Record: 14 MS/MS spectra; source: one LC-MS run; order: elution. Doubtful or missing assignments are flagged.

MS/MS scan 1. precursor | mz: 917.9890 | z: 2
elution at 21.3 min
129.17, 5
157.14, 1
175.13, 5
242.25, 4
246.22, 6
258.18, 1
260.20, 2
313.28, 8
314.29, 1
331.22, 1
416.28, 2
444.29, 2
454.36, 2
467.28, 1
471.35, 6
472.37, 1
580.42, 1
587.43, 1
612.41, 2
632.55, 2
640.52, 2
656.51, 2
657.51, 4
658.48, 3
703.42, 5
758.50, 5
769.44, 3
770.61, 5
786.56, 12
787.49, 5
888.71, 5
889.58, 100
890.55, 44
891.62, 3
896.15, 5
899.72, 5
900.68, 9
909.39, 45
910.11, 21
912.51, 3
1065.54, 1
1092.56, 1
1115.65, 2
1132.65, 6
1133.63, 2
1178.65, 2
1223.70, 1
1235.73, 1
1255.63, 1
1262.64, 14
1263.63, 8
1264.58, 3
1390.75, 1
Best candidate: unassigned
Neutral mass: 1833.963 Da

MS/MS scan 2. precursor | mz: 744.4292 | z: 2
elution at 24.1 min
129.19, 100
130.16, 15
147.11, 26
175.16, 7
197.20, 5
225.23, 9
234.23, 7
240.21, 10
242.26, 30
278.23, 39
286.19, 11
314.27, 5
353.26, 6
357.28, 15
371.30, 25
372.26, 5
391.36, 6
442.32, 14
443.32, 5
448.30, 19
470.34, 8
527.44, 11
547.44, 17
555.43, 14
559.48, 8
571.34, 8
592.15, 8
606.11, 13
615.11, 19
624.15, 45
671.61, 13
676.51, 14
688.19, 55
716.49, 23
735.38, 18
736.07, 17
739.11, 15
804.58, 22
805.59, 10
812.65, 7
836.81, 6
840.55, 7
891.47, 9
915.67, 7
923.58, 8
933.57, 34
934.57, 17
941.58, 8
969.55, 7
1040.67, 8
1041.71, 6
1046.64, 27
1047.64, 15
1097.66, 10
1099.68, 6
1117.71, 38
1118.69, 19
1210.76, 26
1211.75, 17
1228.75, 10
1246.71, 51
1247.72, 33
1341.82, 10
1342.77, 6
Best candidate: LKEALEKEVGIMK
ID confidence: 99%
PTMs: none
Chemical formula: C66H118N16O20S
Theoretical neutral mass: 1486.8429 Da
Explained intensity: 81%
Protein's organism: Mus musculus
Neutral mass: 1486.844 Da
Labelled peaks: 147.11 (y1) | 278.23 (y2) | 391.36 (y3) | 448.30 (y4) | 547.44 (y5) | 676.51 (y6) | 804.58 (y7) | 933.57 (y8) | 1046.64 (y9) | 1117.71 (y10) | 559.48 (y10++) | 1246.71 (y11) | 624.15 (y11++) | 688.19 (y12++) | 242.26 (b2) | 371.30 (b3) | 442.32 (b4) | 555.43 (b5) | 812.65 (b7) | 941.58 (b8) | 1040.67 (b9) | 1097.66 (b10) | 1210.76 (b11) | 606.11 (b11++) | 1341.82 (b12) | 671.61 (b12++) | 129.19 (y1-H2O) | 915.67 (y8-H2O) | 1099.68 (y10-H2O) | 1228.75 (y11-H2O) | 225.23 (b2-NH3) | 353.26 (b3-H2O) | 923.58 (b8-H2O) | 527.44 (a5) | 735.38 (precursor-H2O++) | 372.26 (b3 M+1) | 443.32 (b4 M+1) | 805.59 (y7 M+1) | 934.57 (y8 M+1) | 1041.71 (b9 M+1) | 1047.64 (y9 M+1) | 1118.69 (y10 M+1) | 1211.75 (b11 M+1) | 1247.72 (y11 M+1) | 1342.77 (b12 M+1)

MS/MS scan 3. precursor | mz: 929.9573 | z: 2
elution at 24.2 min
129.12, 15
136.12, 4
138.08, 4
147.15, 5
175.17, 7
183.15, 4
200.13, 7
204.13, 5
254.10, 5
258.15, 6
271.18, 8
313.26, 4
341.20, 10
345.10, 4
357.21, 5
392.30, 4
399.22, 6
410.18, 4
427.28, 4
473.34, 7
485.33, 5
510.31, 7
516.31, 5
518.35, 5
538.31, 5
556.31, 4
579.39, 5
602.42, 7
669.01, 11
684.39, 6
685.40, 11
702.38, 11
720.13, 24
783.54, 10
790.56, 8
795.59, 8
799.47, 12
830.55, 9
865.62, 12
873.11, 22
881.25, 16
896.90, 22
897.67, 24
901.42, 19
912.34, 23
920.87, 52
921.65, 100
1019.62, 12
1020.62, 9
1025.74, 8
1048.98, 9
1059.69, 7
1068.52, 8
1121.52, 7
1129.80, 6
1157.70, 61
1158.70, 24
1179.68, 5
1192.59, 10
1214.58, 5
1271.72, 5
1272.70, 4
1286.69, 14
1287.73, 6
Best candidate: QAASSQEPSELEELRGK
ID confidence: 99%
PTMs: none
Chemical formula: C76H127N23O31
Theoretical neutral mass: 1857.9068 Da
Explained intensity: 38%
Protein's organism: Mus musculus
Neutral mass: 1857.900 Da
Labelled peaks: 147.15 (y1) | 204.13 (y2) | 473.34 (y4) | 602.42 (y5) | 1157.70 (y10) | 579.39 (y10++) | 1286.69 (y11) | 830.55 (y15++) | 200.13 (b2) | 271.18 (b3) | 702.38 (b7) | 799.47 (b8) | 129.12 (y1-H2O) | 183.15 (b2-NH3) | 254.10 (b3-NH3) | 341.20 (b4-NH3) | 427.28 (b5-H2O) | 556.31 (b6-NH3) | 684.39 (b7-H2O) | 685.40 (b7-NH3) | 920.87 (precursor-H2O++) | 1158.70 (y10 M+1) | 1287.73 (y11 M+1)

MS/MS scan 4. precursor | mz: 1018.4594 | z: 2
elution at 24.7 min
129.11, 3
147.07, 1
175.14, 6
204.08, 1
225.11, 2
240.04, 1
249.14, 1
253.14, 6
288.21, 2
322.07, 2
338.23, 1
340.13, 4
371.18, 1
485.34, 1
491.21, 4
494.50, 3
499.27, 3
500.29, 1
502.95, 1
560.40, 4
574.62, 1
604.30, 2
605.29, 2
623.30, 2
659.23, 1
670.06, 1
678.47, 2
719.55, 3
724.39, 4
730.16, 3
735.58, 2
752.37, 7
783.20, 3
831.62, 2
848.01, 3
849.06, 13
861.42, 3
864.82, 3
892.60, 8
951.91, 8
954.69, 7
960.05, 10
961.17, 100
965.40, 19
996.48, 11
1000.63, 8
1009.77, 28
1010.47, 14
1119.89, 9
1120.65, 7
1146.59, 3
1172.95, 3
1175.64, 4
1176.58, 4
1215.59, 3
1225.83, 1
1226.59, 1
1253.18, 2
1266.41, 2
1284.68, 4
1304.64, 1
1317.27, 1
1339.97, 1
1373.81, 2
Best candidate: DHSPTPSVFNSDEERYR
ID confidence: 99%
PTMs: none
Chemical formula: C86H126N26O32
Theoretical neutral mass: 2034.9031 Da
Explained intensity: 50%
Protein's organism: Mus musculus
Neutral mass: 2034.904 Da
Labelled peaks: 175.14 (y1) | 338.23 (y2) | 494.50 (y3) | 623.30 (y4) | 752.37 (y5) | 1215.59 (y9) | 849.06 (y14++) | 892.60 (y15++) | 961.17 (y16++) | 253.14 (b2) | 340.13 (b3) | 1284.68 (b12) | 225.11 (a2) | 1009.77 (precursor-H2O++)

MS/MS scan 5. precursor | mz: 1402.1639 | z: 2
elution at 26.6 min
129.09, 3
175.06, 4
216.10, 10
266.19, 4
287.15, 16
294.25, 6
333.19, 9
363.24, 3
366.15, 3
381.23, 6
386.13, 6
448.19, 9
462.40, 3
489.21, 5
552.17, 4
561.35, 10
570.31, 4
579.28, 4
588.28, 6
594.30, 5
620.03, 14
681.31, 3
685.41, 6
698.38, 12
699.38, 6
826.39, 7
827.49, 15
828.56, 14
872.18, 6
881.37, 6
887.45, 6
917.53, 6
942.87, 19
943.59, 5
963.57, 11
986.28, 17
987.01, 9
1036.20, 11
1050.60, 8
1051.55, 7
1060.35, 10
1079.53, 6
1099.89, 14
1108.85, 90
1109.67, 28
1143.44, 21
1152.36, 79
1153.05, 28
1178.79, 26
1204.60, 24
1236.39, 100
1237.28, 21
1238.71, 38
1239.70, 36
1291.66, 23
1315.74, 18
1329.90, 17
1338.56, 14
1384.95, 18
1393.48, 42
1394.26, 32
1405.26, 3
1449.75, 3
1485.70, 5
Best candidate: SQAVDSPPVSVNHYSANSHQHIDWK
ID confidence: 99%
PTMs: none
Chemical formula: C122H179N37O40
Theoretical neutral mass: 2802.3110 Da
Explained intensity: 48%
Protein's organism: Mus musculus
Neutral mass: 2802.313 Da
Labelled peaks: 333.19 (y2) | 448.19 (y3) | 561.35 (y4) | 698.38 (y5) | 826.39 (y6) | 963.57 (y7) | 1485.70 (y12) | 1060.35 (y18++) | 1108.85 (y19++) | 1152.36 (y20++) | 216.10 (b2) | 287.15 (b3) | 386.13 (b4) | 588.28 (b6) | 685.41 (b7) | 881.37 (b9) | 1178.79 (b22++) | 1236.39 (b23++) | 129.09 (y1-H2O) | 681.31 (y5-NH3) | 570.31 (b6-H2O) | 1050.60 (y8 or b11-NH3) | 1393.48 (precursor-H2O++) | 699.38 (y5 M+1)

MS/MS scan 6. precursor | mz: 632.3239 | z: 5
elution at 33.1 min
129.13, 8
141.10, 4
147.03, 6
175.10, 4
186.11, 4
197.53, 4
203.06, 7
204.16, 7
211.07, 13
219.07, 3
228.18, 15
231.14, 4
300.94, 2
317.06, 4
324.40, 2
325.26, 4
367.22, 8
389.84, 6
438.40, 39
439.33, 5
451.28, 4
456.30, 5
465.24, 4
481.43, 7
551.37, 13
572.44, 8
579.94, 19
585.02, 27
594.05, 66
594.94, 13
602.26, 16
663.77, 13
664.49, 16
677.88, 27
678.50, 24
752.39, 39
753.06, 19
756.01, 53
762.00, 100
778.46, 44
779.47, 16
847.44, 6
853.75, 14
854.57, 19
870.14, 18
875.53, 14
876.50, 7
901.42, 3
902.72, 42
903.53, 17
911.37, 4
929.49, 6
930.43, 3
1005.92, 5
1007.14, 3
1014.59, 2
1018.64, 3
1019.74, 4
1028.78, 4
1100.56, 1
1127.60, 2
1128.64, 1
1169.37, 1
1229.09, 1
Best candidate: ARPPEPRPPSTPAPPVRDSCSSPPSLNYGK
ID confidence: 99%
PTMs: none
Chemical formula: C137H217N41O43S
Theoretical neutral mass: 3156.5775 Da
Explained intensity: 69%
Protein's organism: Mus musculus
Neutral mass: 3156.583 Da
Labelled peaks: 147.03 (y1) | 367.22 (y3) | 481.43 (y4) | 778.46 (y7) | 389.84 (y7++) | 875.53 (y8) | 438.40 (y8++) | 756.01 (y14++) | 853.75 (y16++) | 753.06 (y22+++) | 870.14 (y25+++) | 228.18 (b2) | 325.26 (b3) | 551.37 (b5) | 901.42 (b8) | 451.28 (b8++) | 594.05 (b11++) | 762.00 (b22+++) | 129.13 (y1-H2O) | 186.11 (y2-H2O) | 211.07 (b2-NH3) | 585.02 (b11-H2O++) | 602.26 (y17+++ or b17+++) | 677.88 (b13++ or y13++) | 902.72 (b17++ or y17++) | 779.47 (y7 M+1) | 876.50 (y8 M+1)

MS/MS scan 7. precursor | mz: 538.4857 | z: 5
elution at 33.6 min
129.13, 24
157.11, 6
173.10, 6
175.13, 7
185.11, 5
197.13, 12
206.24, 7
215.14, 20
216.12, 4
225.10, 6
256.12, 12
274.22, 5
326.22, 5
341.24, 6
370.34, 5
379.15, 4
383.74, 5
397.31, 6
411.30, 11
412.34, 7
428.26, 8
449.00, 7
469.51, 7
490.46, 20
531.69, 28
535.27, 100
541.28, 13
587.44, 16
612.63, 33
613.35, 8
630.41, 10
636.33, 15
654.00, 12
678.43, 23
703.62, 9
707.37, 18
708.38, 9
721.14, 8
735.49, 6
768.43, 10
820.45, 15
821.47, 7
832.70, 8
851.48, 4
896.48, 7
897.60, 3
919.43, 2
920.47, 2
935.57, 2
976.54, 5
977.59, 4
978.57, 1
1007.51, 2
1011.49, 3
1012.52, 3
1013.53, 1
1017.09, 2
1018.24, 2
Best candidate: ELTALKGALKEEVASHDQEVEHVR
ID confidence: 99%
PTMs: none
Chemical formula: C115H190N34O40
Theoretical neutral mass: 2687.3879 Da
Explained intensity: 38%
Protein's organism: Mus musculus
Neutral mass: 2687.392 Da
Labelled peaks: 175.13 (y1) | 274.22 (y2) | 411.30 (y3) | 206.24 (y3++) | 768.43 (y6) | 1011.49 (y8) | 654.00 (y11++) | 703.62 (y12++) | 832.70 (y14++) | 157.11 (y1-H2O) | 256.12 (y2-H2O) | 225.10 (b2-H2O) | 326.22 (b3-H2O) | 397.31 (b4-H2O) | 215.14 (a2) | 535.27 (precursor-H2O^5)

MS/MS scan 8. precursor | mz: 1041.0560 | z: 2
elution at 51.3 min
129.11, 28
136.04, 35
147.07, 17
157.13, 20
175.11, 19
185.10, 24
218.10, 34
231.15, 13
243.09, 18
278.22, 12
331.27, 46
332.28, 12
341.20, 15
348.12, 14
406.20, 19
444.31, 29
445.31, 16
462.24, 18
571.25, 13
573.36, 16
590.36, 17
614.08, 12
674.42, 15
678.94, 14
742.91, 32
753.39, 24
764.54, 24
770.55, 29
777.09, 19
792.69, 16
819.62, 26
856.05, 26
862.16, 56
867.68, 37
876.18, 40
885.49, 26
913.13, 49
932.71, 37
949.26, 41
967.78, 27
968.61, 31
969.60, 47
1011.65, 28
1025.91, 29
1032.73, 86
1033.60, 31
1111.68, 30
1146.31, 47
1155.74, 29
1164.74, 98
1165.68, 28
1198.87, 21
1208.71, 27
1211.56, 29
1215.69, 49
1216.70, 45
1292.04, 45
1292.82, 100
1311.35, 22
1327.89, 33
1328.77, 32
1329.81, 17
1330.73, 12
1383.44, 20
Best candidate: ALYNQYIHFKETEILAK
ID confidence: 99%
PTMs: none
Chemical formula: C98H149N23O27
Theoretical neutral mass: 2080.0993 Da
Explained intensity: 34%
Protein's organism: Mus musculus
Neutral mass: 2080.097 Da
Labelled peaks: 147.07 (y1) | 218.10 (y2) | 331.27 (y3) | 674.42 (y6) | 1215.69 (y10) | 1328.77 (y11) | 867.68 (y14++) | 949.26 (y15++) | 185.10 (b2) | 348.12 (b3) | 462.24 (b4) | 590.36 (b5) | 753.39 (b6) | 819.62 (b13++) | 876.18 (b14++) | 932.71 (b15++) | 129.11 (y1-H2O) | 157.13 (a2) | 444.31 (y4 or b4-H2O) | 573.36 (y5 or b5-NH3) | 136.04 (Imm-Y) | 1216.70 (y10 M+1) | 1329.81 (y11 M+1)

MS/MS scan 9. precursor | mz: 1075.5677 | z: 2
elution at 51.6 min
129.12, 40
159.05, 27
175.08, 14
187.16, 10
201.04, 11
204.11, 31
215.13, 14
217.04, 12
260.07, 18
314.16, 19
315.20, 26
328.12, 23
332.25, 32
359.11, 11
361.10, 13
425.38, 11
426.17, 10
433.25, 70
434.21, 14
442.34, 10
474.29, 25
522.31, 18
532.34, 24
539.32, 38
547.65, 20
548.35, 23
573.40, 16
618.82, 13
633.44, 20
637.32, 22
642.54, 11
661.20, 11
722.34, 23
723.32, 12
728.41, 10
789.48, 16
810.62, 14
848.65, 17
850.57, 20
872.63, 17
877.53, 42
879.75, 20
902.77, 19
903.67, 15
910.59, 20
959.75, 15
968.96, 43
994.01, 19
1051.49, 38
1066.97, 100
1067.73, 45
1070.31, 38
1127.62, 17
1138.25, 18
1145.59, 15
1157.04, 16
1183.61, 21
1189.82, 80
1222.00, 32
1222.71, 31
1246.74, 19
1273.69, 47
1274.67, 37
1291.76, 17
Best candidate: LTMQVSSLQREPFTVTQGK
ID confidence: 99%
PTMs: none
Chemical formula: C93H156N26O30S
Theoretical neutral mass: 2149.1201 Da
Explained intensity: 44%
Protein's organism: Mus musculus
Neutral mass: 2149.121 Da
Labelled peaks: 204.11 (y2) | 332.25 (y3) | 433.25 (y4) | 532.34 (y5) | 633.44 (y6) | 877.53 (y8) | 789.48 (y14++) | 968.96 (y17++) | 215.13 (b2) | 474.29 (b4) | 573.40 (b5) | 1273.69 (b11) | 129.12 (y1-H2O) | 314.16 (y3-H2O) | 315.20 (y3-NH3) | 1145.59 (y10-NH3) | 328.12 (b3-H2O) | 1127.62 (b10-NH3) | 187.16 (a2 or y2-NH3) | 1066.97 (precursor-H2O++) | 434.21 (y4 M+1) | 1274.67 (b11 M+1)

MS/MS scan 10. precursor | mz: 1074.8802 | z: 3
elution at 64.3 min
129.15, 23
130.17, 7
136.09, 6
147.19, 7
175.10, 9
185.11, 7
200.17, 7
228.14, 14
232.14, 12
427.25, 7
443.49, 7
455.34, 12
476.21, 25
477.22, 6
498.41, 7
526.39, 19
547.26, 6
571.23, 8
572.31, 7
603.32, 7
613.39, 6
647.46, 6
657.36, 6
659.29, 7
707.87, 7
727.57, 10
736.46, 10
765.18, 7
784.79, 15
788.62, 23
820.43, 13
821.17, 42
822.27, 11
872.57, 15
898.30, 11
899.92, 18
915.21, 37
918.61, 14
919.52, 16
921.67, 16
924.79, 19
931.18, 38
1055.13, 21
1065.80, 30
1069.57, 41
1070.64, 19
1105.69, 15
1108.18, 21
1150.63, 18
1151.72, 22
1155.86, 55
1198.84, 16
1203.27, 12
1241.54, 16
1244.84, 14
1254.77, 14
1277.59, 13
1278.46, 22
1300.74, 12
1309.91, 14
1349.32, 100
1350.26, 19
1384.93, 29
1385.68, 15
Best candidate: KVQVAPLQGSPPLSHDDRGFEVIEEFDGR
ID confidence: 90%
PTMs: none
Chemical formula: C142H220N40O46
Theoretical neutral mass: 3221.6105 Da
Explained intensity: 38%
Protein's organism: Mus musculus
Neutral mass: 3221.619 Da
Labelled peaks: 175.10 (y1) | 232.14 (y2) | 547.26 (y9++) | 727.57 (y12++) | 784.79 (y13++) | 1108.18 (y19++) | 1151.72 (y20++) | 1349.32 (y24++) | 899.92 (y24+++) | 1384.93 (y25++) | 228.14 (b2) | 455.34 (b4) | 526.39 (b5) | 736.46 (b7) | 921.67 (b9) | 1105.69 (b11) | 1065.80 (b20++) | 476.21 (y4-H2O) | 200.17 (a2) | 427.25 (a4) | 498.41 (a5) | 1300.74 (y23++ or b24++)

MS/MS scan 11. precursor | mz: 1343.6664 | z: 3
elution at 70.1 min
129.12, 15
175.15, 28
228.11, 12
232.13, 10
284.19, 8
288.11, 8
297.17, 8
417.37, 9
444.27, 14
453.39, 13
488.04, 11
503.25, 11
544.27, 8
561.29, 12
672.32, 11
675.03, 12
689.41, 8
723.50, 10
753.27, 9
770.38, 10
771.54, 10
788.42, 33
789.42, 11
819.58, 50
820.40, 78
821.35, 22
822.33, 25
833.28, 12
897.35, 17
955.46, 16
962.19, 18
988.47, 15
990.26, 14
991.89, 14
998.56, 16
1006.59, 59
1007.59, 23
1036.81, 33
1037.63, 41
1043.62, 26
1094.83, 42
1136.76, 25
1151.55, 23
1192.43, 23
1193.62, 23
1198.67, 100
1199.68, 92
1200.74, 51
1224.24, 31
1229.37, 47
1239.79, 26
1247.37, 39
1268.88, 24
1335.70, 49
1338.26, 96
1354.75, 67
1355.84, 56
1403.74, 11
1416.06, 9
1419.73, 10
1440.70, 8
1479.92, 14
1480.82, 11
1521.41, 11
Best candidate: LNSFVQVEAPEQKGTEAKPGQSNPVSIAETAETCIAER
ID confidence: 90%
PTMs: none
Chemical formula: C171H278N48O62S
Theoretical neutral mass: 4027.9797 Da
Explained intensity: 16%
Protein's organism: Mus musculus
Neutral mass: 4027.977 Da
Labelled peaks: 175.15 (y1) | 1193.62 (y11) | 1036.81 (y20++) | 1136.76 (y22++) | 1521.41 (y29++) | 228.11 (b2) | 561.29 (b5) | 689.41 (b6) | 788.42 (b7) | 297.17 (b3-H2O) | 444.27 (b4-H2O) | 544.27 (b5-NH3) | 672.32 (b6-NH3) | 770.38 (b7-H2O or b22-H2O+++) | 988.47 (b9 or y19++) | 789.42 (b7 M+1)

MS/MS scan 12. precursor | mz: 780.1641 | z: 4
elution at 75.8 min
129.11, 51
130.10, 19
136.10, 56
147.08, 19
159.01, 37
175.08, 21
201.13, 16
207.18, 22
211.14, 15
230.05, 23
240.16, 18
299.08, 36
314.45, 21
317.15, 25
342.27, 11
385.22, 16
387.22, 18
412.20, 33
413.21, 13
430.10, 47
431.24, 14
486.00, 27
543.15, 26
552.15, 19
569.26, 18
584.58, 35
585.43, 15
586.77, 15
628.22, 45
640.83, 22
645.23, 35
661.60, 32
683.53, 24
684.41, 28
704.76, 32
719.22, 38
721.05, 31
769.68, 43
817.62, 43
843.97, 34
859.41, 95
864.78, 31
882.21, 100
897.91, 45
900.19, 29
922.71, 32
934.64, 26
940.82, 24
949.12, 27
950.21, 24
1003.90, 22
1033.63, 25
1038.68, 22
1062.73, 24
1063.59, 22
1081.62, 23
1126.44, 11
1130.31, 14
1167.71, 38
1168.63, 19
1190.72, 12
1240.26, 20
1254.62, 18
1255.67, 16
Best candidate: DNSILPPLDKEKGETLLSPLVM(ox)CGPHGLK
ID confidence: 99%
PTMs: oxidation on M22
Chemical formula: C137H229N35O43S2
Theoretical neutral mass: 3116.6250 Da
Explained intensity: 32%
Protein's organism: Mus musculus
Neutral mass: 3116.627 Da
Labelled peaks: 147.08 (y1) | 1167.71 (y11) | 1254.62 (y12) | 684.41 (y13++) | 859.41 (y24+++) | 230.05 (b2) | 430.10 (b4) | 543.15 (b5) | 704.76 (b13++) | 683.53 (b19+++) | 129.11 (y1-H2O) | 412.20 (b4-H2O) | 299.08 (b3-H2O or y3-H2O) | 317.15 (y3 or b3) | 584.58 (b16+++ or y11++) | 934.64 (b26+++ or y26+++) | 431.24 (b4 M+1) | 1168.63 (y11 M+1)

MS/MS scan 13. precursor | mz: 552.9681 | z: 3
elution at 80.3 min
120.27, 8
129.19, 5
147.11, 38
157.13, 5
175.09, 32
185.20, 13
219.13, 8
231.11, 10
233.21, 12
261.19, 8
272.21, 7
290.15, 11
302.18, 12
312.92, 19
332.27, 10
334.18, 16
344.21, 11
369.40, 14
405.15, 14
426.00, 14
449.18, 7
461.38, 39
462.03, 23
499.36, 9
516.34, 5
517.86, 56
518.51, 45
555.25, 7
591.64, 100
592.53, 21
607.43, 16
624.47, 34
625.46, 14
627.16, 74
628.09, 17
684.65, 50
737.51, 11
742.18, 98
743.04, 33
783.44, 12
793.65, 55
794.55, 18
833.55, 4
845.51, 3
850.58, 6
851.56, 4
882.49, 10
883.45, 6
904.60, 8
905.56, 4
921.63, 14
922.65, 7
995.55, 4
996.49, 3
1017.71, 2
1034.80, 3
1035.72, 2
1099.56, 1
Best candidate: ACDDAFIALLPVRPR
ID confidence: 99%
PTMs: none
Chemical formula: C74H121N21O20S
Theoretical neutral mass: 1655.8817 Da
Explained intensity: 69%
Protein's organism: Mus musculus
Neutral mass: 1655.882 Da
Labelled peaks: 272.21 (y2) | 624.47 (y5) | 312.92 (y5++) | 737.51 (y6) | 369.40 (y6++) | 850.58 (y7) | 426.00 (y7++) | 921.63 (y8) | 461.38 (y8++) | 1034.80 (y9) | 517.86 (y9++) | 591.64 (y10++) | 627.16 (y11++) | 684.65 (y12++) | 793.65 (y14++) | 290.15 (b3) | 405.15 (b4) | 607.43 (y5-NH3) | 833.55 (y7-NH3) | 904.60 (y8-NH3) | 1017.71 (y9-NH3) | 147.11 (a2) | 175.09 (b2 or y1) | 742.18 (y13++ or b14++) | 120.27 (Imm-F) | 625.46 (y5 M+1) | 851.56 (y7 M+1) | 905.56 (y8-NH3 M+1) | 922.65 (y8 M+1) | 1035.72 (y9 M+1)

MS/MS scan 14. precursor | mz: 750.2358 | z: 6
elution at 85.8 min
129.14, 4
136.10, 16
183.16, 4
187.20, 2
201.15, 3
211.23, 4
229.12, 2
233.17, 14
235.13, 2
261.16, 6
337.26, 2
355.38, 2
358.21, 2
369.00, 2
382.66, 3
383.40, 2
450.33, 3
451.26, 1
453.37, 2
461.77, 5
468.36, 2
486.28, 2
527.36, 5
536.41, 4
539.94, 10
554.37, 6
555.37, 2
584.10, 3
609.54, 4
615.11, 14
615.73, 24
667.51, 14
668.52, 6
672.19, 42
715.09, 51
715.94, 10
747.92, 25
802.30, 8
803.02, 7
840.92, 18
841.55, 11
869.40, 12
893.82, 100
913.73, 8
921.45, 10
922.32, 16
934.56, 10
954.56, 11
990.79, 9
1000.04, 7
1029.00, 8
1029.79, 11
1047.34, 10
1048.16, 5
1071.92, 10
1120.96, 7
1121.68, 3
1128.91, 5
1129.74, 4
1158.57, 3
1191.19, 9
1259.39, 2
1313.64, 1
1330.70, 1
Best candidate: AKGPVTIPYPLFQSHVEDLYVEGLPEGIPFRRPSTYGIPR
ID confidence: 90%
PTMs: none
Chemical formula: C210H319N53O57
Theoretical neutral mass: 4495.3692 Da
Explained intensity: 27%
Protein's organism: Mus musculus
Neutral mass: 4495.371 Da
Labelled peaks: 922.32 (y16++) | 802.30 (y21+++) | 921.45 (y24+++) | 954.56 (y25+++) | 1000.04 (y26+++) | 1029.00 (y27+++) | 1158.57 (y30+++) | 129.14 (b3++) | 453.37 (b5) | 554.37 (b6) | 667.51 (b7) | 382.66 (b8++) | 990.79 (b18++) | 1047.34 (b19++) | 1128.91 (b20++) | 183.16 (b2-NH3) | 337.26 (b4-NH3) | 536.41 (b6-H2O) | 229.12 (a3) | 1071.92 (y28+++ or y19++) | 136.10 (Imm-Y) | 555.37 (b6 M+1) | 668.52 (b7 M+1)

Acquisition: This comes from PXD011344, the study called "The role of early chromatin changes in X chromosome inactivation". The material is from Mus musculus. The study examines the order of chromatin and transcription changes during X chromosome loss of activity, induced by doxycycline-driven Xist expression in female mouse embryonic stem cells. To find HDAC3 interaction partners, anti-FLAG immunoprecipitations from endogenously 3xFLAG-tagged HDAC3 cells were compared with untagged parental cells by label-free mass spectrometry, in five replicates each. Recorded for this sample: strain: TX1072 female embryonic stem cell line or derived clone; material: embryonic stem cell nuclear extract; extract: anti-FLAG immunoprecipitation, on-bead digest. Digested with trypsin. MS/MS on Orbitrap Fusion, fragmentation by HCD. Fragments were measured at unit resolution, so match them within 0.5 m/z.